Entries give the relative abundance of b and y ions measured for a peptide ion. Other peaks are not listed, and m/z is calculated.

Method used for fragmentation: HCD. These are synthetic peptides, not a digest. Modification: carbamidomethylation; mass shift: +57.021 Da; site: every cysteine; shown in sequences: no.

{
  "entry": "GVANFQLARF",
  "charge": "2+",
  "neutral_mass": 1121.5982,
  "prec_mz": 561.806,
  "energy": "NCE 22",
  "mz_array": [157.097, 166.086, 228.134, 322.187, 342.177, 391.221, 393.224, 448.243, 479.267, 483.761, 489.246, 506.309, 533.296, 617.304, 634.367, 730.388, 781.436, 801.425, 895.478, 957.526, 966.516],
  "intensity_array": [57, 12, 33, 53, 19, 11, 60, 19, 50, 81, 26, 69, 5, 11, 100, 15, 75, 21, 73, 7, 92],
  "assignment": ["b2", "y1", "b3", "y2", "b4", "y6++", "y3", "y7++", "b9++", "y8++", "b5", "y4", "y9++", "b6", "y5", "b7", "y6", "b8", "y7", "b9", "y8"]
}

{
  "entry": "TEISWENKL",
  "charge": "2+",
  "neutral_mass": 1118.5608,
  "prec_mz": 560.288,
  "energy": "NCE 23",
  "mz_array": [132.102, 231.098, 260.197, 344.182, 345.184, 374.240, 431.214, 445.243, 494.740, 503.282, 509.764, 617.293, 689.362, 746.336, 776.394, 860.378, 889.478, 988.473, 1018.520],
  "intensity_array": [5, 100, 5, 22, 2, 7, 8, 15, 6, 10, 2, 3, 22, 4, 78, 2, 97, 5, 4],
  "assignment": ["y1", "b2", "y2", "b3", "y5++", "y3", "b4", "y7++", "b8++", "y4", "y8++", "b5", "y5", "b6", "y6", "b7", "y7", "b8", "y8"]
}

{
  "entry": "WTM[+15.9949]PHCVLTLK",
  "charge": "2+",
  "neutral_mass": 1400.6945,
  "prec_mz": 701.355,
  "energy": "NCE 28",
  "mz_array": [147.113, 260.197, 288.134, 361.245, 435.170, 435.747, 474.329, 484.273, 521.236, 557.791, 573.397, 608.315, 733.428, 870.487, 928.380, 967.539, 1041.464, 1114.575, 1142.512, 1255.596],
  "intensity_array": [34, 21, 13, 15, 13, 19, 3, 13, 3, 35, 3, 28, 13, 13, 4, 100, 3, 10, 3, 3],
  "assignment": ["y1", "y2", "b2", "y3", "b3", "y7++", "y4", "y8++", "b8++", "y9++", "y5", "y10++", "y6", "y7", "b7", "y8", "b8", "y9", "b9", "b10"]
}

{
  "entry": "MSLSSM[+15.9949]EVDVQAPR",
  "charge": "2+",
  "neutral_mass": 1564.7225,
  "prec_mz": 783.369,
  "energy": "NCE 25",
  "mz_array": [175.119, 219.080, 272.172, 332.164, 343.209, 419.196, 471.267, 506.228, 530.758, 570.336, 574.274, 617.790, 653.263, 674.332, 685.363, 717.848, 782.306, 784.431, 881.374, 913.474, 996.401, 1060.509, 1095.470, 1147.541, 1223.528, 1234.573, 1294.565, 1347.657, 1434.689],
  "intensity_array": [7, 30, 81, 20, 81, 29, 69, 4, 9, 39, 15, 21, 7, 53, 100, 12, 13, 57, 12, 55, 13, 42, 11, 66, 11, 73, 14, 6, 3],
  "assignment": ["y1", "b2", "y2", "b3", "y3", "b4", "y4", "b5", "y9++", "y5", "y10++", "y11++", "b6", "y12++", "y6", "y13++", "b7", "y7", "b8", "y8", "b9", "y9", "b10", "y10", "b11", "y11", "b12", "y12", "y13"]
}

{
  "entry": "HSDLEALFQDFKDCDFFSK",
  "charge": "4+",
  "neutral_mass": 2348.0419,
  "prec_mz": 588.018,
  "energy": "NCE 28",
  "mz_array": [147.113, 225.098, 234.145, 291.630, 327.148, 340.125, 381.213, 383.690, 453.209, 457.224, 479.543, 523.734, 528.282, 528.566, 566.261, 582.252, 597.268, 643.309, 653.289, 654.782, 718.811, 766.373, 792.345, 803.339, 848.887, 884.406, 913.441, 918.366, 1046.461, 1193.530, 1308.557],
  "intensity_array": [10, 5, 10, 5, 6, 7, 6, 7, 26, 2, 2, 7, 11, 14, 5, 41, 20, 2, 100, 34, 44, 48, 98, 7, 17, 16, 10, 12, 3, 5, 2],
  "assignment": ["y1", "b2", "y2", "b5++", "b6++", "b3", "y3", "b7++", "b4", "b8++", "y11+++", "y8++", "y4", "y12+++", "y13+++", "b5", "y9++", "y5", "b6", "y10++", "y11++", "b7", "y12++", "y6", "y13++", "y14++", "b8", "y7", "y8", "y9", "y10"]
}

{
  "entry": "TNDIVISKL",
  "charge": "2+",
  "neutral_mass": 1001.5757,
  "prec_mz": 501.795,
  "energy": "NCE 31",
  "mz_array": [132.102, 216.098, 260.197, 331.125, 347.229, 444.209, 460.313, 543.277, 559.381, 672.465, 787.492, 901.535],
  "intensity_array": [13, 43, 43, 100, 75, 20, 54, 7, 72, 20, 43, 10],
  "assignment": ["y1", "b2", "y2", "b3", "y3", "b4", "y4", "b5", "y5", "y6", "y7", "y8"]
}

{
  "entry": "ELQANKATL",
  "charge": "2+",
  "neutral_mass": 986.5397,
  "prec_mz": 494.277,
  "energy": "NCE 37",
  "mz_array": [132.102, 233.150, 371.193, 432.282, 442.230, 546.325, 556.273, 617.362, 684.367, 745.420, 755.405],
  "intensity_array": [100, 69, 19, 54, 19, 31, 4, 50, 4, 15, 15],
  "assignment": ["y1", "y2", "b3", "y4", "b4", "y5", "b5", "y6", "b6", "y7", "b7"]
}